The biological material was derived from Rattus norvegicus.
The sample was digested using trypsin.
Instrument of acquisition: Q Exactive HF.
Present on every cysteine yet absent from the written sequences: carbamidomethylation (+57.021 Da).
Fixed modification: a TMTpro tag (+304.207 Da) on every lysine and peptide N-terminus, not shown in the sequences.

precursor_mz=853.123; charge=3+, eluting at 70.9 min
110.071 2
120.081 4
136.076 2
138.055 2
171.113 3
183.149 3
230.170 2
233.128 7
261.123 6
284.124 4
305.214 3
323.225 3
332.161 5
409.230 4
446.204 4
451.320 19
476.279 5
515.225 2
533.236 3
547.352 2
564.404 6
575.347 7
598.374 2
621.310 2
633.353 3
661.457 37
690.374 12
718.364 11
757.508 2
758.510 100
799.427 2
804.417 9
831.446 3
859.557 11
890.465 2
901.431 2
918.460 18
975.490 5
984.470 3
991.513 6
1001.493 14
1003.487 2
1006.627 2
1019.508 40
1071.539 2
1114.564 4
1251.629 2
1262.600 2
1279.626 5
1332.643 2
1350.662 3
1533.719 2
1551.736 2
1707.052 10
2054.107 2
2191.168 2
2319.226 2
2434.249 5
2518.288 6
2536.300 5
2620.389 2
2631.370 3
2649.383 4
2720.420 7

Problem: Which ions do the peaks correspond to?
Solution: 451.32 y1 +K, 564.40 y2 +I, 661.46 y3 +P, 758.51 y4 +P, 859.56 y5 +T, 1006.63 y6 +F, 476.28 b2 +GN, 575.35 b3 +V, 690.37 b4 +D, 804.42 b5 +N, 918.46 b6 +N, 1019.51 b7 +T, 1279.63 b9 +PY, 1350.66 b10 +A, 1551.74 b12 +NS, 901.43 b6-17, 1001.49 b7-18, 1262.60 b9-17, 1332.64 b10-18, 1533.72 b12-18, 547.35 a3, 890.47 a6, 991.51 a7, 1251.63 a9, 233.13 int PY-28, 261.12 int PY, 332.16 int PYA, 446.20 int PYAN, 533.24 int PYANS, 120.08 imm. F, 136.08 imm. Y, 305.21 tag ion

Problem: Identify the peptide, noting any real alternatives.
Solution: GNVDNNTPYANSFTPPIK (prob. 99%)

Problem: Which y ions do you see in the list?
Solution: y1, y2, y3, y4, y5 and y6.

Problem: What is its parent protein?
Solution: EGF-like repeat and discoidin I-like domain-containing protein 3 (Edil3, A6I4M7), residues 272 to 289.

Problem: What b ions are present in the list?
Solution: b2, b3, b4, b5, b6, b7, b9, b10 and b12.

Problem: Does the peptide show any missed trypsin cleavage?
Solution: It has none.